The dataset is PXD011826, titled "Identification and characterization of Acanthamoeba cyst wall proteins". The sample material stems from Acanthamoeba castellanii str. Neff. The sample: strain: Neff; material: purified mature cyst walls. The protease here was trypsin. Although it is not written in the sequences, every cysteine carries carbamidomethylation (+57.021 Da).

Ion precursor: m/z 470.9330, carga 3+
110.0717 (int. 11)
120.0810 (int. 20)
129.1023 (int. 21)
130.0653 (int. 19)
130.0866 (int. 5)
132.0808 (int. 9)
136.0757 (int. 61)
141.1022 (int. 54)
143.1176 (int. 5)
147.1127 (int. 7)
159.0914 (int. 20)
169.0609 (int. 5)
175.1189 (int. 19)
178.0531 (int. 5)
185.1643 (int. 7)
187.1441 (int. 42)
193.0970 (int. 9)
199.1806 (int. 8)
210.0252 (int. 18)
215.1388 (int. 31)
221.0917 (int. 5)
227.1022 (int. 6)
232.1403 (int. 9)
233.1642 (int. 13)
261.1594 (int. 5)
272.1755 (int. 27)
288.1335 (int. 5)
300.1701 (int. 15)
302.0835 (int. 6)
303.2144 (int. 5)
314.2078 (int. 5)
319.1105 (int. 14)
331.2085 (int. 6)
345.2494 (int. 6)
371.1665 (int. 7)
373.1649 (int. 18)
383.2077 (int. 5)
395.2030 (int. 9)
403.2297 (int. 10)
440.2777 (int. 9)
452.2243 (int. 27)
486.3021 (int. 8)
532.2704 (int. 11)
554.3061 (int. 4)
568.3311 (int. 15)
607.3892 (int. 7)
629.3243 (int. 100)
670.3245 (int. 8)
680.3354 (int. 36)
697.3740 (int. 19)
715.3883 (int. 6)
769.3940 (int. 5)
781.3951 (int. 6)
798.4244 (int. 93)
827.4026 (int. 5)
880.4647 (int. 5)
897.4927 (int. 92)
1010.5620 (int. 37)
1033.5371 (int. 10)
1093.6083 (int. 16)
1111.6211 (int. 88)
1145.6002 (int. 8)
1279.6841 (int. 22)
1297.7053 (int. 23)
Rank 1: LWTLVTEQHRK
Certainty: 0.99
Error: -0.5 ppm | Cleavages seen: 10 of 10 | From protein: 60S ribosomal protein L27a, putative (ACA1_376690, L8HGC7) | Organism: Acanthamoeba castellanii | Stretches of unproven order: none
Identified fragments: 110.0717 [Imm-H] | 129.1023 [y1-H2O] | 130.0866 [y1-NH3] | 147.1127 [y1] | 159.0914 [Imm-W] | 187.1441 [internal TL-CO] | 215.1388 [internal TL] | 272.1755 [a2] | 288.1335 [internal WT] | 300.1701 [b2] | 303.2144 [y2] | 314.2078 [internal TLV] | 383.2077 [b3-H2O] | 440.2777 [y3] | 568.3311 [y4] | 697.3740 [y5] | 781.3951 [y6-NH3] | 798.4244 [y6] | 880.4647 [y7-NH3] | 897.4927 [y7] | 1010.5620 [y8] | 1093.6083 [y9-H2O] | 1111.6211 [y9] | 1279.6841 [y10-H2O] | 1297.7053 [y10]